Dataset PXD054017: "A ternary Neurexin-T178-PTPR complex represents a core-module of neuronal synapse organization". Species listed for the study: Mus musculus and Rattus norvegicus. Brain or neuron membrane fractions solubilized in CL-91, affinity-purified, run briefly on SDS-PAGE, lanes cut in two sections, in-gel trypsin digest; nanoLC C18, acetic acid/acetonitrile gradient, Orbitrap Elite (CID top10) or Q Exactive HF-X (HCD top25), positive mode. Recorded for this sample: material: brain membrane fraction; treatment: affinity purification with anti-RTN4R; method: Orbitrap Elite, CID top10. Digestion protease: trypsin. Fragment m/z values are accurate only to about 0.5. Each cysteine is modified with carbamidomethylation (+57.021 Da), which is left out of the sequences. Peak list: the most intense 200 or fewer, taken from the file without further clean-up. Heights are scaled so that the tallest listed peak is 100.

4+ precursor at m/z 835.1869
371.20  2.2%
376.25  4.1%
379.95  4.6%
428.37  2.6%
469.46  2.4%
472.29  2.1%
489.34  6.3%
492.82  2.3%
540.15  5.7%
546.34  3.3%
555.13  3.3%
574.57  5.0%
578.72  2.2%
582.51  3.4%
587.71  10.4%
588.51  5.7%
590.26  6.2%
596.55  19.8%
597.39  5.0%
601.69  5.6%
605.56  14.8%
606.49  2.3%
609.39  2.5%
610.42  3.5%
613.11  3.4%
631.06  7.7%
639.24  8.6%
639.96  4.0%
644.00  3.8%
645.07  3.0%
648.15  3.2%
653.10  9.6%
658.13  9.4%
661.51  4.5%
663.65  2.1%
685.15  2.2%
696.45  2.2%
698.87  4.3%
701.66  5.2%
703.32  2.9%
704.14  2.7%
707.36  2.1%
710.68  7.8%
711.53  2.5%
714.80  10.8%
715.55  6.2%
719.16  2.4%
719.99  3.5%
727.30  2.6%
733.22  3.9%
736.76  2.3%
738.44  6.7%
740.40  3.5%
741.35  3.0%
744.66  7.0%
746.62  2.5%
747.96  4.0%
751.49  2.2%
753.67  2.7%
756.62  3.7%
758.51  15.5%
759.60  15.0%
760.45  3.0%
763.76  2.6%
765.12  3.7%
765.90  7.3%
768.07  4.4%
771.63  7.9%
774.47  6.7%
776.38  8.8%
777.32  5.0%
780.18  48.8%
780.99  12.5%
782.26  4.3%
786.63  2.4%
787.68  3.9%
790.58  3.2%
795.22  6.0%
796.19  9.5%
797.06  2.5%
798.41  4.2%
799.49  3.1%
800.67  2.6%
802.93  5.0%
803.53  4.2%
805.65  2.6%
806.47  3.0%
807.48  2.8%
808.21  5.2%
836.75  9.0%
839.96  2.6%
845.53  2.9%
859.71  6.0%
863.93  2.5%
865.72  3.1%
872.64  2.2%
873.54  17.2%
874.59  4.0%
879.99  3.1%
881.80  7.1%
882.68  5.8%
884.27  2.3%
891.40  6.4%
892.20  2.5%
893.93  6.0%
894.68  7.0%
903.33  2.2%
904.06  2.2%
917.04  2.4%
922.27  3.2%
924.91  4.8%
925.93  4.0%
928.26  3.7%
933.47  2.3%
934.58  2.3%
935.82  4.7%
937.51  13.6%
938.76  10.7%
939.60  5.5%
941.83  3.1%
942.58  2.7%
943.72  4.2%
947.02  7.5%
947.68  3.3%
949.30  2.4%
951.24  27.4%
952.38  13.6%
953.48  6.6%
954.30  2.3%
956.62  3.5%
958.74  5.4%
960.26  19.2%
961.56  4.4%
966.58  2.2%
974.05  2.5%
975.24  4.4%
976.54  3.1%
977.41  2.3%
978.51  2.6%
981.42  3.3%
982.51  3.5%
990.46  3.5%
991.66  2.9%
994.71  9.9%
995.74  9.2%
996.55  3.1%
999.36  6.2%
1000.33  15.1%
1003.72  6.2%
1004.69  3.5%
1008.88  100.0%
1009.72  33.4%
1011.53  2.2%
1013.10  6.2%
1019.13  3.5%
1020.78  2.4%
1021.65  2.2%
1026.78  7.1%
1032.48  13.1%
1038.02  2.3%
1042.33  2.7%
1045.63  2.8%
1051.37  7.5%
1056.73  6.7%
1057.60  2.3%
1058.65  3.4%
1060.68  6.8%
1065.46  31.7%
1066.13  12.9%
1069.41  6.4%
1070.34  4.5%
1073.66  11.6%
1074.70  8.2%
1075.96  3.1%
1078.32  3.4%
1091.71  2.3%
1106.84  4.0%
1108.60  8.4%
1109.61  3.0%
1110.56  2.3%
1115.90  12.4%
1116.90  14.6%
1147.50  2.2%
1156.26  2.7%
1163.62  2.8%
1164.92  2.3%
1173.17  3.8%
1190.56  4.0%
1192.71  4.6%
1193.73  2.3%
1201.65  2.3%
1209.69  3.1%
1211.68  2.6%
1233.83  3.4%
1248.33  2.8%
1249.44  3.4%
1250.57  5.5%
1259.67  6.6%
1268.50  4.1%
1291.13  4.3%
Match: IITHPNFNGNTLDNDIMLIKLSS(+27.99)PATLNSR
P(correct): 0.80
Other contenders: IITHPNFNGNTLDNDIMLIKLS(+27.99)SPATLNSR (confidence 0.10)
Organism: Sus scrofa
Observed mass: 3336.718 Da
What each peak is under the best match: 376.25 y3 | 489.34 y4 | 758.51 y7 | 873.54 y8 | 1073.66 y10 | 658.13 y12^2 | 780.18 y14^2 | 951.24 y17^2 | 1008.88 y18^2 | 1065.46 y19^2 | 1115.90 y20^2 | 937.51 b8 | 994.71 b9 | 1108.60 b10 | 1209.69 b11 | 605.56 b11^2 | 596.55 y16^3 or b11-H2O^2 | 776.38 b14^2 or y21-H2O^3 | 874.59 y8 isotope | 1074.70 y10 isotope | 1109.61 b10 isotope